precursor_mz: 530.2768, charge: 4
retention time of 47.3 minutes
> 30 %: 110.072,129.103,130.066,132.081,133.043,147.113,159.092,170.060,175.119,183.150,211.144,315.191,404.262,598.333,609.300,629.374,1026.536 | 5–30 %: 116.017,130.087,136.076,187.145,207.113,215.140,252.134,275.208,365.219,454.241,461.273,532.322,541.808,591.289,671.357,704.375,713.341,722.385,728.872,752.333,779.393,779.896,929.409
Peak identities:
147.113  y1
275.208  y2
461.273  y4
598.333  y5
1026.536  y10
609.300  b6
722.385  b7
129.103  y1-18
130.087  y1-17
591.289  b6-18
704.375  b7-18
252.134  int. PPG
365.219  int. PPGL
110.072  imm. H
133.043  imm. C(cam)
Peptide: QQTPPGLC(cam)PLAGNSVHADKK (probable, 90%)
Formula: C90H148N28O29S
Mass error: +4.4 ppm
Explained intensity: 38%
Cleavages seen: 7 of 19
Protein match: Oligoribonuclease, mitochondrial (Rexo2, Q9D8S4)
Location: 130-149
Taxon: Mus musculus
Precursor neutral mass: 2117.078 Da
Order not fixed by the main ion series: Q1-G6, C8-L10, A11-V15, A17-D18

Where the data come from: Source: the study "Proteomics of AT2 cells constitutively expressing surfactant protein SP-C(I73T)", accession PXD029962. The sample was prepared from Mus musculus. Recorded for this sample: strain: C57BL/6J; material: isolated lung alveolar type 2 cells; genotype: wild type (WT/CreERT). Digestion of the proteins employed trypsin. Tandem mass spectra were obtained on Q Exactive HF by means of HCD fragmentation.